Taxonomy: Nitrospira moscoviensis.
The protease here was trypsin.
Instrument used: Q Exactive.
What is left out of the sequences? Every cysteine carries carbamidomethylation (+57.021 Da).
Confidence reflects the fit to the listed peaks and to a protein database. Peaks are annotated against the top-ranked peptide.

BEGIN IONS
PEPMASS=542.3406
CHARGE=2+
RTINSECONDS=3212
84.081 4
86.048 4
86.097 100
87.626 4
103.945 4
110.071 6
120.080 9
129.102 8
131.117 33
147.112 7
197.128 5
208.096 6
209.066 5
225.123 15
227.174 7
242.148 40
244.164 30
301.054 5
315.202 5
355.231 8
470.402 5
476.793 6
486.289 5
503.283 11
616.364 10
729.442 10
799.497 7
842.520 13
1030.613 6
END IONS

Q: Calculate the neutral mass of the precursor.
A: In daltons, 1082.667, from (m/z − 1.00728) × 2.

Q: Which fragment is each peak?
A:
Imm-K-NH3	84.081
Imm-L/I	86.097
y1-H2O	129.102
y1	147.112
b2-NH3	225.123
internal LL	227.174
b2	242.148
y2	244.164
y3	315.202
b3	355.231
y9-H2O²⁺	476.793
y5	503.283
y6	616.364
y7	729.442
y8	842.520

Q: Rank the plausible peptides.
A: LQLLLSTAPK (99%)